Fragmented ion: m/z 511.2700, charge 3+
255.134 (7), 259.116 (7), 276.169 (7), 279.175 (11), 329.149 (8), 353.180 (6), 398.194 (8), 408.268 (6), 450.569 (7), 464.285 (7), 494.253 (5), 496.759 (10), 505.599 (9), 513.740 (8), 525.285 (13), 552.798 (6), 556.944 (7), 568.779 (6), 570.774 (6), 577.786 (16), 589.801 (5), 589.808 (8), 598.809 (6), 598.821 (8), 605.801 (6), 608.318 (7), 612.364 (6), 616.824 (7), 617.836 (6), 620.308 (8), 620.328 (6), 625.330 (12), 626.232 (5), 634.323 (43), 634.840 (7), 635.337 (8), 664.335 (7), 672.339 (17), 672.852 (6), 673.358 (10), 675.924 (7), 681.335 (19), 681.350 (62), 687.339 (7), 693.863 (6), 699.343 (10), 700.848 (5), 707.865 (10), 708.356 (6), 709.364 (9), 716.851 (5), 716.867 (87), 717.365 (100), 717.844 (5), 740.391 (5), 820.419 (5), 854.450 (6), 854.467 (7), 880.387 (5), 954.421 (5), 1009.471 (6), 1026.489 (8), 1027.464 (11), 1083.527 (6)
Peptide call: VAEQLHNEGFKLF
Conf.: high
Mods: none
Formula: C71H106N18O20
Calculated mass: 1530.7831 Da
Error: +3.3 ppm
Cleavages seen: 7 of 12
Protein: Carbamoyl-phosphate synthase [ammonia], mitochondrial (Cps1, Q8C196)
Position in protein: 1377-1389
Protein's organism: Mus musculus
Order taken from the database: L5-H6, E8-K11, L12-F13
Peak annotations: 279.175 y2 | 740.391 y6 | 854.450 y7 | 552.798 y9^2 | 616.824 y10^2 | 681.350 y11^2 | 716.867 y12^2 | 608.318 y10-NH3^2 | 672.339 y11-H2O^2 | 707.865 y12-H2O^2 | 708.356 y12-NH3^2 | 505.599 precursor-NH3^3 | 329.149 internal AEQ | 717.365 y12^2 iso1

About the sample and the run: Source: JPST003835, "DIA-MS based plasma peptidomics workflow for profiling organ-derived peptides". The biological material was derived from Mus musculus. Recorded for this sample: material: liver; extract: endogenous peptide extract. Protease treatment was omitted before the peptides were measured. These spectra were measured on timsTOF HT.